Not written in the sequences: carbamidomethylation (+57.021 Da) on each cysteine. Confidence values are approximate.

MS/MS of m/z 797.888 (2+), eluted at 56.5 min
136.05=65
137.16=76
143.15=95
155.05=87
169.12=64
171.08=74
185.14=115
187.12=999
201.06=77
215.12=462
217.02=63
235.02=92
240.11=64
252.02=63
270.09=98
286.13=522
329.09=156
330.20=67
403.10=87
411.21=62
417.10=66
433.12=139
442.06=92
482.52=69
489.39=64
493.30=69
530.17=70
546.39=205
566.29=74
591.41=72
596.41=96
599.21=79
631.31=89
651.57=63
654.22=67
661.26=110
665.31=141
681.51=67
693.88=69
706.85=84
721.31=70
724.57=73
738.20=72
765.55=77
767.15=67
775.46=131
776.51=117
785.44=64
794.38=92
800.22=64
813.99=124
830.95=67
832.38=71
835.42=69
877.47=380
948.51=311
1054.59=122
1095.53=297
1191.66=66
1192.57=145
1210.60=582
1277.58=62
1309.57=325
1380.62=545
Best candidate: TIAVDFASEDIYDK[+8.0142] (prob. 99%)
Formula: C65[13C]6H107N13[15N]2O26
Intensity explained: 58%
Cleavages seen: 11 of 13
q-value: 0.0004
Stretches of unproven order: T1-I2, S8-E9
Peak assignments:
- 136.05: imm(Y)
- 137.16: y1-H2O
- 155.05: y1
- 187.12: a2
- 215.12: b2
- 270.09: y2
- 286.13: b3
- 433.12: y3
- 546.39: y4
- 661.26: y5
- 877.47: y7
- 948.51: y8
- 1095.53: y9
- 1192.57: y10-H2O
- 1210.60: y10
- 1309.57: y11
- 1380.62: y12

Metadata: Source species: Homo sapiens. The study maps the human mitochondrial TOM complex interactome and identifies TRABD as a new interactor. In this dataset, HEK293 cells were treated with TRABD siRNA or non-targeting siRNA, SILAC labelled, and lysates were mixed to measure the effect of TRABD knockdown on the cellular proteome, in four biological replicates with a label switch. Conditions of this sample: strain: HEK293 Flp-In T-REx; material: whole cell lysate; medium: SILAC DMEM high glucose with 10% dialyzed FBS; time: 72 h after siRNA transfection; silac mix: TRABD siRNA versus non-targeting siRNA. enzyme=trypsin. Acquisition: HCD on Orbitrap Ascend. Expect fragment mass errors of up to 0.5 m/z.